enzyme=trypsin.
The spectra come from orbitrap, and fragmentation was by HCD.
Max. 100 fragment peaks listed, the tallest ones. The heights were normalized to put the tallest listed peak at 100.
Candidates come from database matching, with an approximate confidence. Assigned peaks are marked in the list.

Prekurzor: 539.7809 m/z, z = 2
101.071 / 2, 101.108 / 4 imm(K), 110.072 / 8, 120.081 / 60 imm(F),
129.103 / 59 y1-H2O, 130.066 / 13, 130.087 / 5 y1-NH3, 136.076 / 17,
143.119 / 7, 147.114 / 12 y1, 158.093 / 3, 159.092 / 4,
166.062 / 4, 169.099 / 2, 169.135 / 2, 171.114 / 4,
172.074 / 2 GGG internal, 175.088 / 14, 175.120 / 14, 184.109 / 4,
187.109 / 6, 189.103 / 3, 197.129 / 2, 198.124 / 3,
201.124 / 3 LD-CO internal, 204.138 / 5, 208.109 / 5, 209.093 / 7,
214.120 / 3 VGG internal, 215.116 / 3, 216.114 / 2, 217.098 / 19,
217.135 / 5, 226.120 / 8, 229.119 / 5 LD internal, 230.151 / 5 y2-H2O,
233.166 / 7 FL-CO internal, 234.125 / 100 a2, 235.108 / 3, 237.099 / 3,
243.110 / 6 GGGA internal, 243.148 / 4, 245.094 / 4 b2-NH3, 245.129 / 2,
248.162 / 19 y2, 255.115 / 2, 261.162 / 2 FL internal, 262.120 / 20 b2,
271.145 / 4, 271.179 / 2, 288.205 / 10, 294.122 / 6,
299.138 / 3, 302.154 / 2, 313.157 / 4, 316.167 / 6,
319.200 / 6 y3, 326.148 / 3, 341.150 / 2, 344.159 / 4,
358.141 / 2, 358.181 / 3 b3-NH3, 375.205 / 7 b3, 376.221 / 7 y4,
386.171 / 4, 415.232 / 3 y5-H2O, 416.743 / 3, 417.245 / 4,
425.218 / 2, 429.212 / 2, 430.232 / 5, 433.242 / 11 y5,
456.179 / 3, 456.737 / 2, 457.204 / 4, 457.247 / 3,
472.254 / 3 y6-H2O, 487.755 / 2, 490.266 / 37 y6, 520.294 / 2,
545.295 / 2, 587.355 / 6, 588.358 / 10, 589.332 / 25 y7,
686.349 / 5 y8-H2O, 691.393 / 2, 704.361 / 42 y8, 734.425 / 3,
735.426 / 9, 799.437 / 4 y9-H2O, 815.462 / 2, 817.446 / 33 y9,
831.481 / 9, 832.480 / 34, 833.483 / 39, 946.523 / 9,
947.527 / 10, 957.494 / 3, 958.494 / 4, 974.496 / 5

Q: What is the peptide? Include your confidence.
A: NFLDVGGGATK, probability 99%

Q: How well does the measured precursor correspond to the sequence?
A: With a calculated m/z of 539.7800, the error comes to +1.6 ppm.

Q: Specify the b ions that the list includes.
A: b2 and b3.

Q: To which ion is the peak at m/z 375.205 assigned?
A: It is b3 at m/z 375.205: the first 3 residues (NFL), charge 1+.